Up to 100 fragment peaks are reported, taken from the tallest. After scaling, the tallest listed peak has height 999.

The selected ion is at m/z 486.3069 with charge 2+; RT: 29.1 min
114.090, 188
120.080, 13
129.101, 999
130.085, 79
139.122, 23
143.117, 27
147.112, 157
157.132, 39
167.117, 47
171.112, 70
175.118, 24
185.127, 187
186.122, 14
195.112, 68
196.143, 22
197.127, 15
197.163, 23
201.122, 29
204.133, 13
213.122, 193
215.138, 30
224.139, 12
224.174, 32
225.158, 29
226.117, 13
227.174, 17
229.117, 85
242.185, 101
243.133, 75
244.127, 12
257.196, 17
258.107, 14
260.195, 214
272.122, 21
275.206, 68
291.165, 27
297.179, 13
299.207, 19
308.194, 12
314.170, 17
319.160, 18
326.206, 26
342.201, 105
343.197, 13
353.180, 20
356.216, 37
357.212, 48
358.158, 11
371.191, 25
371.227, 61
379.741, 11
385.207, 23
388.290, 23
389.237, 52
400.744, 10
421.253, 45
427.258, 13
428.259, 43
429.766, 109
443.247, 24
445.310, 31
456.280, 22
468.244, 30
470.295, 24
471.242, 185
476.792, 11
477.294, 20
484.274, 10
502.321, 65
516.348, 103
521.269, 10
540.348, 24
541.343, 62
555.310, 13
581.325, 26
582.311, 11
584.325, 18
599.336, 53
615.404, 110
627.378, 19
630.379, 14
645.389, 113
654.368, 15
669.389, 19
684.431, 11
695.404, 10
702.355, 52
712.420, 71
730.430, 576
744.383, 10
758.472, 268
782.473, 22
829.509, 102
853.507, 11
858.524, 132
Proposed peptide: LKDLLEIK (confident, 99%)
PTMs: none; Calculated mass: 970.6063 Da; Share of listed intensity explained: 53%; Bonds covered: 7 of 7; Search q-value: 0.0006; Organism: Flavobacterium johnsoniae; Observed mass: 970.599 Da; Residues whose order the peaks leave open: none
Fragment annotation: 147.112 [y1 +K]; 260.195 [y2 +I]; 389.237 [y3 +E]; 502.321 [y4 +L]; 615.404 [y5 +L]; 730.430 [y6 +D]; 858.524 [y7 +K]; 429.766 [y7 2+]; 242.185 [b2 +LK]; 357.212 [b3 +D]; 470.295 [b4 +L]; 712.420 [b6 +LE]; 129.101 [y1-H2O]; 130.085 [y1-NH3]; 371.227 [y3-H2O]; 421.253 [y7-NH3 2+]; 224.174 [b2-H2O]; 225.158 [b2-NH3]; 342.201 [internal-DLL]; 356.216 [internal-LLE]; 471.242 [internal-DLLE]

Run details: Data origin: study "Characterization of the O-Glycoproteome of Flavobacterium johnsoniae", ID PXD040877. The sample analysed here came from Flavobacterium johnsoniae UW101. Sample details: strain: UW101; material: soluble fraction; extract: SDS-PAGE gel bands, trypsin digest. The peptides result from digestion with trypsin. Run on Orbitrap Fusion Lumos.